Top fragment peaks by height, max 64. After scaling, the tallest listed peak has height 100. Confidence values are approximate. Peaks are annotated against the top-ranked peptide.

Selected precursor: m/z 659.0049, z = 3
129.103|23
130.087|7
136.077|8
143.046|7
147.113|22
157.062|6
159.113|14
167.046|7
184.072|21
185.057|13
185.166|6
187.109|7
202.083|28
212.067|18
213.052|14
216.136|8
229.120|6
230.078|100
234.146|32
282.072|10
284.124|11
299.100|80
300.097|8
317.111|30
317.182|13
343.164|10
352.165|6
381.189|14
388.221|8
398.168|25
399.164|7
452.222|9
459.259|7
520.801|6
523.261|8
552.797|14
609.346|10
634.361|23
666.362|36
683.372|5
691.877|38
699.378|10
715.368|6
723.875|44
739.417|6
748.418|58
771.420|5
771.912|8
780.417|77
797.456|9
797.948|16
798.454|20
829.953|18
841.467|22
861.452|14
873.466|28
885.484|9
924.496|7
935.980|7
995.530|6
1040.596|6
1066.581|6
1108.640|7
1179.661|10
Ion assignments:
129.103: y1-18
130.087: y1-17
147.113: y1
159.113: int SV-28
187.109: int SV
202.083: a2
212.067: b2-18
213.052: b2-17
216.136: y2-18
229.120: int LD
230.078: b2
234.146: y2
299.100: b3-18
317.111: b3
317.182: y3-64
343.164: int LDN
388.221: y4-64
398.168: b4-18
452.222: y4
459.259: y5-64
520.801: y10-64(2+)
523.261: y5
552.797: y10(2+)
609.346: y11(2+)
634.361: y12-64(2+)
666.362: y12(2+)
691.877: y13-64(2+)
715.368: y13-17(2+)
723.875: y13(2+)
748.418: y14-64(2+)
771.420: y14-18(2+)
771.912: y14-17(2+)
780.417: y14(2+)
797.456: y8-64
797.948: y15-64(2+)
798.454: y15-64(2+) iso1
829.953: y15(2+)
841.467: y16-64(2+)
861.452: y8
873.466: y16(2+)
1040.596: y10-64
Matches:
  NDSVLDNLSRPQLAAM[Oxidation]SK: secure
PTMs: oxidation on M16; Formula: C81H139N25O30S; Calculated mass: 1973.9840 Da; Explained intensity: 83%; Backbone bonds with an ion: 12 of 17; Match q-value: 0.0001; Source protein: Mitochondrial distribution and morphology protein 38 (MDM38, Q08179); Observed mass: 1973.993 Da

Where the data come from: The biological material was derived from Saccharomyces cerevisiae. Sample conditions: material: mitochondria; genotype: wild type; method: Orbitrap Exploris 480, DDA positive mode. The digest was prepared with trypsin. Tandem mass spectra were obtained by HCD.